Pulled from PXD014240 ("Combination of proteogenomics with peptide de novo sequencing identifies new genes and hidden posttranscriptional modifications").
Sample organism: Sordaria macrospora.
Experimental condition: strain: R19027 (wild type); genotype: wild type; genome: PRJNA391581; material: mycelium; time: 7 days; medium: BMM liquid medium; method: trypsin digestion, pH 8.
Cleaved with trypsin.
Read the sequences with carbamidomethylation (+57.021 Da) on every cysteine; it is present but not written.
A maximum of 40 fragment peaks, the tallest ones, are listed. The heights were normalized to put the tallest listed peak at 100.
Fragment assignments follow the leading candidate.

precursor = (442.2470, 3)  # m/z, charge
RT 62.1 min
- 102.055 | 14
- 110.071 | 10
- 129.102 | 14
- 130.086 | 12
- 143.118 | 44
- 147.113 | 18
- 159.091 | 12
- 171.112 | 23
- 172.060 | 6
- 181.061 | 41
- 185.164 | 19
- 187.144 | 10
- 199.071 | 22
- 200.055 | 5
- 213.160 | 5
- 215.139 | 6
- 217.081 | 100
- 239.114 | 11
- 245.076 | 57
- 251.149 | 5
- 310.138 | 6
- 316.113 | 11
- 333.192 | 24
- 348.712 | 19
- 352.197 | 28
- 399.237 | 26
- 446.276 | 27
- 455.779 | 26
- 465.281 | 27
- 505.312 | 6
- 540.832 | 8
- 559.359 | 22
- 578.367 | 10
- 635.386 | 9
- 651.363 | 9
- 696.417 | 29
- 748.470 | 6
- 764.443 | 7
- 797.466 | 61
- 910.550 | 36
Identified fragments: 102.055: immonium E; 110.071: immonium H; 129.102: y1-H2O; 130.086: y1-NH3; 143.118: int. AV-CO; 147.113: y1; 159.091: immonium W; 171.112: int. AV; 185.164: int. VI-CO; 187.144: int. IT-CO; 213.160: int. VI; 215.139: int. IT; 217.081: a2; 239.114: int. TH; 245.076: b2; 251.149: int. HI; 316.113: b3; 333.192: y2; 348.712: y5^2+; 352.197: int. ITH; 399.237: y6^2+; 446.276: y3; 455.779: y7^2+; 465.281: int. ITHI; 505.312: y8^2+; 540.832: y9^2+; 559.359: y4; 696.417: y5; 797.466: y6; 910.550: y7
Best match: DEAVITHILWK
Estimated confidence: 99%
Runners-up: none found
Molecular formula: C62H97N15O17 | Theoretical neutral mass: 1323.7187 Da | Share of listed intensity explained: 85% | Measured neutral mass: 1323.719 Da